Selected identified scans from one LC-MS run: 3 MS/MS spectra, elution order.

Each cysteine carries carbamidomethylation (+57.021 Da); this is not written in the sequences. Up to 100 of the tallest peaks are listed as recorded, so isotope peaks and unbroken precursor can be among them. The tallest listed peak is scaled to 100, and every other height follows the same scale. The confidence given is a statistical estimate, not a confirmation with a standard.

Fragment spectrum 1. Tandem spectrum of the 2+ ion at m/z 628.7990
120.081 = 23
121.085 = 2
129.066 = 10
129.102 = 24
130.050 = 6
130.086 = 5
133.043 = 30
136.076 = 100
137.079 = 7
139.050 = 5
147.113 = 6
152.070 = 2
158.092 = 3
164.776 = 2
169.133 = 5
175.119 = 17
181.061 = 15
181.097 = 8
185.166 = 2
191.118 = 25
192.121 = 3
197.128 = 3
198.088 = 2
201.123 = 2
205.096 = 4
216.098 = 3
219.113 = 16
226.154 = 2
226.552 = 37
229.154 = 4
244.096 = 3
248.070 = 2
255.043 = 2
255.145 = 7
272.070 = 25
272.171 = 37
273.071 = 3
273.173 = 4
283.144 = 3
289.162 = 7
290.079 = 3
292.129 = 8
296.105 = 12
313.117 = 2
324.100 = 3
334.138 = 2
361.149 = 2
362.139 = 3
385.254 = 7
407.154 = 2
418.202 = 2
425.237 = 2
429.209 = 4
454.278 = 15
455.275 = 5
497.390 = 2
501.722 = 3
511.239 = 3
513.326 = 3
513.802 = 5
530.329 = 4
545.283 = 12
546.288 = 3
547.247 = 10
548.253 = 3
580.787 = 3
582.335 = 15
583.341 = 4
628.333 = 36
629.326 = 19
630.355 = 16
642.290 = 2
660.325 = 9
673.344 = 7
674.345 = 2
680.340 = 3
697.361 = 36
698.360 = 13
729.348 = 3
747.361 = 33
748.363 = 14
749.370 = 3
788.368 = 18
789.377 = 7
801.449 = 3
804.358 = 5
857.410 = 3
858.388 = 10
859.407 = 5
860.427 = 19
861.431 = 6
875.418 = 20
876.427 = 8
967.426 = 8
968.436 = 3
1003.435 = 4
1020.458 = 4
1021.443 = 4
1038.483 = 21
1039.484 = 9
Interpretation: AFYQSIEENR
Estimated probability: 99%
Other contenders: none
Formula: C55H81N15O19
Calculated monoisotopic mass: 1255.5833 Da
Error: +0.1 ppm
Matched intensity: 37%
From protein: Membrane protein (Ferpe_1827, H9UED5)
Assignments: 120.08 imm. F, 121.09 imm. F iso1, 136.08 imm. Y, 137.08 imm. Y iso1, 158.09 y1-NH3, 175.12 y1, 191.12 a2, 192.12 a2 iso1, 219.11 b2, 289.16 y2, 418.20 y3, 429.21 y7-H2O++, 547.25 y4, 548.25 y4 iso1, 660.33 y5, 729.35 y6-H2O, 747.36 y6, 748.36 y6 iso1, 749.37 y6 iso2, 857.41 y7-H2O, 858.39 y7-NH3, 875.42 y7, 876.43 y7 iso1, 1021.44 y8-NH3, 1038.48 y8, 1039.48 y8 iso1

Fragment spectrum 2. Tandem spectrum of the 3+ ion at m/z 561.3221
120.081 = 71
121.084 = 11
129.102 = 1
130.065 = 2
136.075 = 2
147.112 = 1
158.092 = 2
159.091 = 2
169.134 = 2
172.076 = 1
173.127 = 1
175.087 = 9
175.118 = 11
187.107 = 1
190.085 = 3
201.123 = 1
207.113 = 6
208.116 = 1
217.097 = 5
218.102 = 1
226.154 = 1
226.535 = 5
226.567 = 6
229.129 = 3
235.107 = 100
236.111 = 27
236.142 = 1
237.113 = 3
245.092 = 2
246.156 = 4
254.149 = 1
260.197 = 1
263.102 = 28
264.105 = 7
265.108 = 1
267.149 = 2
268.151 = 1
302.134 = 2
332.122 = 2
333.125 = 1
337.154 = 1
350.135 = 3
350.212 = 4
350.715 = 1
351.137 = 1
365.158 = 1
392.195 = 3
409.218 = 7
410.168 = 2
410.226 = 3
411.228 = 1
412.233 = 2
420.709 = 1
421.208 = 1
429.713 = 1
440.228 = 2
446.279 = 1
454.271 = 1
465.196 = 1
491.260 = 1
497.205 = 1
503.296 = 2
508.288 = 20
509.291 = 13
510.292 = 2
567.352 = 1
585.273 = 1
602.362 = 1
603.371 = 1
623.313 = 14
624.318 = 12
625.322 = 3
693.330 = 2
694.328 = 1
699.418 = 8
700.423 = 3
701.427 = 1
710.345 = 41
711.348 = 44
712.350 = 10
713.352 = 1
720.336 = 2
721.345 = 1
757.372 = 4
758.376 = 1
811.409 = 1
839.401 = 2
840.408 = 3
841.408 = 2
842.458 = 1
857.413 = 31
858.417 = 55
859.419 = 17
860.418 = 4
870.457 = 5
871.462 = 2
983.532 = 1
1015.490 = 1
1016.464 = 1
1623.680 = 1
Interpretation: LSESPKDILPVGWIK
Estimated probability: 90%
Other contenders: none
Formula: C79H128N18O22
Calculated monoisotopic mass: 1680.9451 Da
Error: -0.3 ppm
Matched intensity: 7%
From protein: CRISPR system Cms protein Csm5 (Ferpe_1550, H9UDM4)
Assignments: 129.10 y1-H2O, 147.11 y1, 159.09 imm. W, 173.13 a2, 201.12 b2, 260.20 y2, 350.21 y6++, 350.72 y6++ iso1, 446.28 y3, 503.30 y4, 602.36 y5, 603.37 y5 iso1, 699.42 y6, 700.42 y6 iso1, 701.43 y6 iso2, 757.37 b7, 758.38 b7 iso1, 842.46 a8, 870.46 b8, 871.46 b8 iso1, 983.53 b9

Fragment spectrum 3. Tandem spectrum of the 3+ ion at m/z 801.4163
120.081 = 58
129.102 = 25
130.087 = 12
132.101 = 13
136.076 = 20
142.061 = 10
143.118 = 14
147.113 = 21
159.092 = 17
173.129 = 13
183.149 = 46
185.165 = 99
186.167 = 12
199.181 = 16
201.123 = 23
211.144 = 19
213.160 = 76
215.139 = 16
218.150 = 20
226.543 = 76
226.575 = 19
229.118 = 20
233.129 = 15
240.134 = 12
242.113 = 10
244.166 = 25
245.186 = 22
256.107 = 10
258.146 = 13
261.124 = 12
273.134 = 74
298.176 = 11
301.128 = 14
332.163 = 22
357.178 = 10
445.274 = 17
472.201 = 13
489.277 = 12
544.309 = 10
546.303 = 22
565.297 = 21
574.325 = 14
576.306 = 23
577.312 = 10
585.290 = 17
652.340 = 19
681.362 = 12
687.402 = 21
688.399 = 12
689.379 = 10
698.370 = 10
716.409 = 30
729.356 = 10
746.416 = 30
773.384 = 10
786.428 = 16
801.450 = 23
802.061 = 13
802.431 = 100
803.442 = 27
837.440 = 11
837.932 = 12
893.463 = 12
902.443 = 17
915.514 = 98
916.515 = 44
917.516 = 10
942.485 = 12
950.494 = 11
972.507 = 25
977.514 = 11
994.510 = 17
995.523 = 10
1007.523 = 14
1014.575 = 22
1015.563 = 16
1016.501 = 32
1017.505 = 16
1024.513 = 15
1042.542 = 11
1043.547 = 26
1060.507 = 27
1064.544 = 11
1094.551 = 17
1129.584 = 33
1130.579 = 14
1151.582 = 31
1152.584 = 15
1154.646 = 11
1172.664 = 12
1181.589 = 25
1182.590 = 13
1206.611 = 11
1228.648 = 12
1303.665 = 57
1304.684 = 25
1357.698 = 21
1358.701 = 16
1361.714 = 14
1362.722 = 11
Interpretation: VIFTTYSETSTGTVIDLENIAK
Estimated probability: 99%
Other contenders: none
Formula: C107H172N24O38
Calculated monoisotopic mass: 2401.2264 Da
Error: +0.3 ppm
Matched intensity: 32%
From protein: Serine-pyruvate aminotransferase/archaeal aspartate aminotransferase (Ferpe_0342, H9UAE0)
Assignments: 120.08 imm. F, 129.10 y1-H2O, 130.09 y1-NH3, 136.08 imm. Y, 147.11 y1, 185.17 a2, 186.17 a2 iso1, 201.12 y2-NH3, 213.16 b2, 218.15 y2, 240.13 internal GTV-H2O, 258.15 internal GTV, 357.18 internal LEN, 445.27 y4, 472.20 internal DLEN, 544.31 b5-H2O, 574.33 y5, 687.40 y6, 688.40 y6 iso1, 915.51 y8, 916.52 y8 iso1, 917.52 y8 iso2, 1014.58 y9, 1024.51 b9-H2O, 1154.65 y11-H2O, 1172.66 y11

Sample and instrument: The sample derives from Fervidobacterium pennivorans DSM 9078. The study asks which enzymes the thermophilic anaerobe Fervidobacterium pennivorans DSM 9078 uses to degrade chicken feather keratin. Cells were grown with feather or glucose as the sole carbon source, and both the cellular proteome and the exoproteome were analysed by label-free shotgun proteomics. Conditions of this sample: strain: DSM 9078; genome: CP003260. Digestion was done with trypsin. The experiment used Orbitrap Exploris 480 as its mass spectrometer.